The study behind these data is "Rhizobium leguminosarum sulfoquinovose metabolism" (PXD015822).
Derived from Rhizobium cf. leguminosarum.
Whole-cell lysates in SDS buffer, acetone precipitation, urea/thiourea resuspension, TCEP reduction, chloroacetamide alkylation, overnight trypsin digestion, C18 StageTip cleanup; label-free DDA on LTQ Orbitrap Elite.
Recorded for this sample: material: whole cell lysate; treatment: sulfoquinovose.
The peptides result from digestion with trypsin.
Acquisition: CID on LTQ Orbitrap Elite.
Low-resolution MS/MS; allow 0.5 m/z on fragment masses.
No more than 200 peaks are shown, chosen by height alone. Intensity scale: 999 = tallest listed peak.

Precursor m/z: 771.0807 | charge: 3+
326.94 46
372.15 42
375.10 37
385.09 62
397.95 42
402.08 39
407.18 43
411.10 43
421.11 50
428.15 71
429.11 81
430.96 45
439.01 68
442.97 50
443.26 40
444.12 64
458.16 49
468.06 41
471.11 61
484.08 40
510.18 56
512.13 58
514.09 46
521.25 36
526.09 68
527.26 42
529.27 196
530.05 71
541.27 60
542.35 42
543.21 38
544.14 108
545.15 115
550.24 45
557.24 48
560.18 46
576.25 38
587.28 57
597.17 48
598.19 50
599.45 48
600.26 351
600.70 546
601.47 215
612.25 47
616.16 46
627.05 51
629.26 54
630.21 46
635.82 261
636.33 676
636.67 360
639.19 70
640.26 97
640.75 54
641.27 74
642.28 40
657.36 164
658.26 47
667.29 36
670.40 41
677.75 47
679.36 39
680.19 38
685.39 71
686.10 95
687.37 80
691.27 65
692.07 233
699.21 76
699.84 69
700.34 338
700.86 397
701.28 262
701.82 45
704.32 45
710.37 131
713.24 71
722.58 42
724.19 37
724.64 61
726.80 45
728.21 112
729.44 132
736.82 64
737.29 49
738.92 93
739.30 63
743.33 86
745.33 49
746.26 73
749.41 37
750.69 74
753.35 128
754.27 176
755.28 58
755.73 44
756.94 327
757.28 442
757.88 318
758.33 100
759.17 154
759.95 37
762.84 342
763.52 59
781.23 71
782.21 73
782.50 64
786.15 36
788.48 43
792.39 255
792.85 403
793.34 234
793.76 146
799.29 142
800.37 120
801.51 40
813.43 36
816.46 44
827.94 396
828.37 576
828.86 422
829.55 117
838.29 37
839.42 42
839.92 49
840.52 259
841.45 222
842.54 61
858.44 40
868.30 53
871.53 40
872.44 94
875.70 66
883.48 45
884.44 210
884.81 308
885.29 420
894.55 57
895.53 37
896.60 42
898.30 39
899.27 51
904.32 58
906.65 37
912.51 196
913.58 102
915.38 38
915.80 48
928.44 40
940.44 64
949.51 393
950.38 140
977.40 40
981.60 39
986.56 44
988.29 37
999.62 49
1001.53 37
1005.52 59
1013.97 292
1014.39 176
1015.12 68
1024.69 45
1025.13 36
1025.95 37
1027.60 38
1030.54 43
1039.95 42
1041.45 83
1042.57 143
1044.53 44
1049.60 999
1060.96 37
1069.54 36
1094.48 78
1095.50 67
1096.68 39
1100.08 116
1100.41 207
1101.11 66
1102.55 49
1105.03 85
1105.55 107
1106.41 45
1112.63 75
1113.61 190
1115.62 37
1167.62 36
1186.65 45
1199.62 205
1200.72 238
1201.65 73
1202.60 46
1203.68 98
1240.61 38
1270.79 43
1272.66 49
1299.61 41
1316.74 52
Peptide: LTAEEIAALEAPYVPHAIAGFK
Probability correct: 0.99
Mods: none | Formula: C108H167N25O31 | Precursor error: -2.5 ppm | Intensity explained: 26% | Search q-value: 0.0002
Peak labels:
- b5, 544.14
- y11++, 600.70
- y12++, 636.33
- b6, 657.36
- b6 isotope, 658.26
- y13++, 700.86
- b7-H2O, 710.37
- y7, 743.33
- y14++, 757.28
- y15++, 792.85
- b8, 799.29
- y16++, 828.37
- y8, 840.52
- y17++, 884.81
- b9, 912.51
- b9 isotope, 913.58
- y18++, 949.51
- y19++, 1013.97
- b10, 1041.45
- y21++, 1100.08
- b11, 1112.63
- y11, 1199.62
- y12, 1270.79